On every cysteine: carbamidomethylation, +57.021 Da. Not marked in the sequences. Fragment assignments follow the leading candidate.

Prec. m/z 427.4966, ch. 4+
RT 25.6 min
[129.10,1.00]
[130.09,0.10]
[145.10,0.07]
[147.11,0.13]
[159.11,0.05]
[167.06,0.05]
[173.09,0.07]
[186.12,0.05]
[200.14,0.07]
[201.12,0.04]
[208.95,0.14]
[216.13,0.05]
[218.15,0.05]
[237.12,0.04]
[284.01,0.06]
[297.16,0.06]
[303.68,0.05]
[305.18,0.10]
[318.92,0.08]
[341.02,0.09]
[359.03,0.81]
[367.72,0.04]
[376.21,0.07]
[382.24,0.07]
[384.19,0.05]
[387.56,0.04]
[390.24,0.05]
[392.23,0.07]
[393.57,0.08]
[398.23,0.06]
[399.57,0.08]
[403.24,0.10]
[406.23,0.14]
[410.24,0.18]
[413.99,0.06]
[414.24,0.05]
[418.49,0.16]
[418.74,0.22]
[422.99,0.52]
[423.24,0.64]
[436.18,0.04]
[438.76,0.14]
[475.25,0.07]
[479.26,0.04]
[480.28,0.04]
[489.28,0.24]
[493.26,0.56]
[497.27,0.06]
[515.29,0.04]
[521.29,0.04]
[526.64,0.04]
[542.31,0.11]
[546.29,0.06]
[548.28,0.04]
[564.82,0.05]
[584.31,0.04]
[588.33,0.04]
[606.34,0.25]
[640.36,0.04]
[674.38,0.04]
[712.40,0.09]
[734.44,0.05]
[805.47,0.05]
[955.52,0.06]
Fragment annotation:
ion	m/z
y1	147.11
y2	218.15
y3	305.18
y4	406.23
y5	493.26
y6	606.34
y6^2	303.68
y7	734.44
y7^2	367.72
y8	805.47
y8^2	403.24
y9^2	438.76
y10^2	489.28
y12^3	398.23
y13^2	640.36
b5	515.29
y1-H2O	129.10
y1-NH3	130.09
y2-H2O	200.14
y2-NH3	201.12
y5-H2O	475.25
y6-H2O	588.33
y10-H2O^2	480.28
b3-H2O	297.16
b4-H2O	410.24
b6-H2O	584.31
b7-H2O	712.40
b10-H2O	955.52
b11-H2O^2	542.31
prec-H2O^4	422.99
prec-NH3^4	423.24
TA-CO internal	145.10
TA internal	173.09
GK internal	186.12
SK internal	216.13
Proposed peptides: {"EGKISSKTAAKLSTSAK": 0.99}
Modifications: none
Elemental formula: C72H131N21O26
Matched intensity: 66%
Backbone bonds with an ion: 12 of 16
Species: Homo sapiens
Stretches of unproven order: E1-I4, S6-K7

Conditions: The sample was prepared from Homo sapiens. The sample was digested using trypsin. Precursors were fragmented using HCD.